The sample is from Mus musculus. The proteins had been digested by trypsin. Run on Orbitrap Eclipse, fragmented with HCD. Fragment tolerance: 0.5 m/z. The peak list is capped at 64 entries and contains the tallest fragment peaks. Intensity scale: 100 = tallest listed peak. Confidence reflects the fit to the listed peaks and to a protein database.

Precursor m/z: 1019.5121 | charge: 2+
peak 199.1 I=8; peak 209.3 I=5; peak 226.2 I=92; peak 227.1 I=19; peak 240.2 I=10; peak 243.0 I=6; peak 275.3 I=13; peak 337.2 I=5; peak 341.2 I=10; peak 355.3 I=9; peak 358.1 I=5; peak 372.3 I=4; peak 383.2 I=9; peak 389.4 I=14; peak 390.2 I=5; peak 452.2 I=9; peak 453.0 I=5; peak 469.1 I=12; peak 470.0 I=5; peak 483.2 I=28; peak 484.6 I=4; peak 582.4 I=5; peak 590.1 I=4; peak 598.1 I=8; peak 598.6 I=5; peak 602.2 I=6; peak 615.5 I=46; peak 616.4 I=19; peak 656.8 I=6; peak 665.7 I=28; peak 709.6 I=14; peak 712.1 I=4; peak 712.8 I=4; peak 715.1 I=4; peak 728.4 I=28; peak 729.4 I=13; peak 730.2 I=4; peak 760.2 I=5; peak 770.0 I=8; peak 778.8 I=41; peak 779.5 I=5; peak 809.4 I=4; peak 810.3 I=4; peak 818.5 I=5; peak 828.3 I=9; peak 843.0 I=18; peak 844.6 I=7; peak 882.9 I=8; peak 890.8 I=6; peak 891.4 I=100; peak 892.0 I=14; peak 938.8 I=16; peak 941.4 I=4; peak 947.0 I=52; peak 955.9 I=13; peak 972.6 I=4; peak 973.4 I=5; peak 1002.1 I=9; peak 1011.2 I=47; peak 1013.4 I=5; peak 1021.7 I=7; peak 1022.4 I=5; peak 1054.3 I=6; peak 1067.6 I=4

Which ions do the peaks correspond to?
- y2+, 275.3
- y3+, 389.4
- y5+, 615.5
- y6+, 728.4
- y8+, 972.6
- y11++, 665.7
- y13++, 778.8
- y15++, 891.4
- y16++, 955.9
- b3+, 355.3
- b4+, 483.2
- b6+, 709.6
- y3-NH3+, 372.3
- b2-H2O+, 240.2
- b3-H2O+, 337.2
- b16++ or y16-H2O++, 947.0
- y5+ 13C, 616.4
- y6+ 13C, 729.4

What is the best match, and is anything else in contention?
KEPKPEPMEEDLPENKK [very strong, 99%]

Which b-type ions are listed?
b3, b4 and b6.

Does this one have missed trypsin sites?
Count: 2. Location: after K1 and K16.

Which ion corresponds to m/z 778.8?
m/z 778.8 is y13++: the last 13 residues (PEPMEEDLPENKK), charge 2+.

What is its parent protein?
Stress-induced-phosphoprotein 1 (Stip1, Q60864), residues 207 to 223.